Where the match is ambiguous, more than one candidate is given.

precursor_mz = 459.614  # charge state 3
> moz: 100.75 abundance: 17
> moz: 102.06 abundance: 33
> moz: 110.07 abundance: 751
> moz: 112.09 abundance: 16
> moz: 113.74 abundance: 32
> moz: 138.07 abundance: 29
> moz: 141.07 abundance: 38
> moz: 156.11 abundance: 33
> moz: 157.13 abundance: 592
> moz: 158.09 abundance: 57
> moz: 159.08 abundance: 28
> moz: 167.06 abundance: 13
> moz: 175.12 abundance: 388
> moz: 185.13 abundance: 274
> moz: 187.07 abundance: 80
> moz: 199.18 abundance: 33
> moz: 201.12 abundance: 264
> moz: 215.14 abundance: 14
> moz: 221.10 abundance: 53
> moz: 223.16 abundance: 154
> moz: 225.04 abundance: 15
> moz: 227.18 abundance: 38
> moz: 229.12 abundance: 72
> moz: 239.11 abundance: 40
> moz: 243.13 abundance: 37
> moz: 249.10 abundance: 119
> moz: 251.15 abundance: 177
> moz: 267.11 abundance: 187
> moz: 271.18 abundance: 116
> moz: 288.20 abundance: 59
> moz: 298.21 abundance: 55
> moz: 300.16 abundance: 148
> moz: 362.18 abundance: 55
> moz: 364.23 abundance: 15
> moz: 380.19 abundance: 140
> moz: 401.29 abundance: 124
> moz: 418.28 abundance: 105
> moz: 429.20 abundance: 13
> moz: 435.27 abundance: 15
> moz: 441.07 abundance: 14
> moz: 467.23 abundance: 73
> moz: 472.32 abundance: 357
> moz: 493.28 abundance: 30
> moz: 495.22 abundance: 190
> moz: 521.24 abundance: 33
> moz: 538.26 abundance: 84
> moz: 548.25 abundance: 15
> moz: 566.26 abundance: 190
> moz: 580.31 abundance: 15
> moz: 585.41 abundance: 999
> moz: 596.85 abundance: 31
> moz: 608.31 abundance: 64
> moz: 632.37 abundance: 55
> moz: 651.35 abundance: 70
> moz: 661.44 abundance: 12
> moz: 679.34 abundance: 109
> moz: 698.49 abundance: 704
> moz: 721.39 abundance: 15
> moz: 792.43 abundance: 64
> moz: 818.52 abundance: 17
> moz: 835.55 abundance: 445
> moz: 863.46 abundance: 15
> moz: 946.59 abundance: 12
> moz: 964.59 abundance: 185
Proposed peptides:
* IADLEHILALLR - 0.99
Calculated mass: 1375.8187 Da | Explained intensity: 91% | Bond coverage: 11 of 11 | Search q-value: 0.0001 | Neutral mass: 1375.820 Da | Order taken from the database: none
Fragment assignments: 175.12 -> y1 | 288.20 -> y2 | 401.29 -> y3 | 472.32 -> y4 | 585.41 -> y5 | 698.49 -> y6 | 835.55 -> y7 | 418.28 -> y7^2 | 964.59 -> y8 | 596.85 -> y10^2 | 632.37 -> y11^2 | 185.13 -> b2 | 300.16 -> b3 | 679.34 -> b6 | 792.43 -> b7 | 158.09 -> y1-17 | 271.18 -> y2-17 | 818.52 -> y7-17 | 946.59 -> y8-18 | 157.13 -> a2 | 651.35 -> a6 | 159.08 -> int(AD-28) | 187.07 -> int(AD) | 199.18 -> int(IL-28) | 201.12 -> int(DL-28) | 215.14 -> int(LE-28) | 223.16 -> int(HI-28) | 227.18 -> int(IL) | 229.12 -> int(DL) | 239.11 -> int(EH-28) | 243.13 -> int(LE) | 249.10 -> int(EH-18) | 251.15 -> int(HI) | 267.11 -> int(EH) | 298.21 -> int(ILA) | 362.18 -> int(LEH-18) | 364.23 -> int(HIL) | 380.19 -> int(LEH) | 429.20 -> int(ADLE) | 435.27 -> int(HILA) | 493.28 -> int(LEHI) | 495.22 -> int(DLEH) | 102.06 -> E immonium | 110.07 -> H immonium | 112.09 -> R-17 immonium

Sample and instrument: Cleaved with trypsin. The measurements were made on Q Exactive.